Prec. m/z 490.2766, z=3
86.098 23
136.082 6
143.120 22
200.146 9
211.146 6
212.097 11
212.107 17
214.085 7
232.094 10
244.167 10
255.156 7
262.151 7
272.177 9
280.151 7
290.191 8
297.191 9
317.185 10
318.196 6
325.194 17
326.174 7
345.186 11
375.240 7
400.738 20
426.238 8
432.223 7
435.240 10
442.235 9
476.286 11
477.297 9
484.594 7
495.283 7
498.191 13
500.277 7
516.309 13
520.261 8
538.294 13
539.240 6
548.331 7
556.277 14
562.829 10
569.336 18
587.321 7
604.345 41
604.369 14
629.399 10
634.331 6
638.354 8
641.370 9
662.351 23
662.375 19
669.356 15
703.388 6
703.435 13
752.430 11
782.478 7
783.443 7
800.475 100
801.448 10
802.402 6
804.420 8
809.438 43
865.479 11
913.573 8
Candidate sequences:
1. SSGLPNIPVQTISR (prob. 99%)
Molecular formula: C63H109N19O21; Calculated mass: 1467.8045 Da; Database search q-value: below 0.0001; Source protein: Transferrin receptor protein 1 (TFRC, P02786); Order not shown by the fragments: S1-G3, P8-V9, S13-R14
Fragment matches: 262.151 y2+, 375.240 y3+, 476.286 y4+, 604.345 y5+, 800.475 y7+, 400.738 y7++, 562.829 y10++, 232.094 b3+, 345.186 b4+, 442.235 b5+, 556.277 b6+, 669.356 b7+, 865.479 b9+, 587.321 y5-NH3+, 783.443 y7-NH3+, 214.085 b3-H2O+, 539.240 b6-NH3+, 317.185 a4+, 641.370 a7+, 484.594 p-NH3+++, 426.238 PVQT internal, 86.098 imm L/I

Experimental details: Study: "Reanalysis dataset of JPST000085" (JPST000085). Taxon: Homo sapiens. Sample conditions: strain: 585A1 induced pluripotent stem cell line; material: cells. Proteins were cut into peptides with trypsin. Measurements were performed with TripleTOF 5600 as the instrument.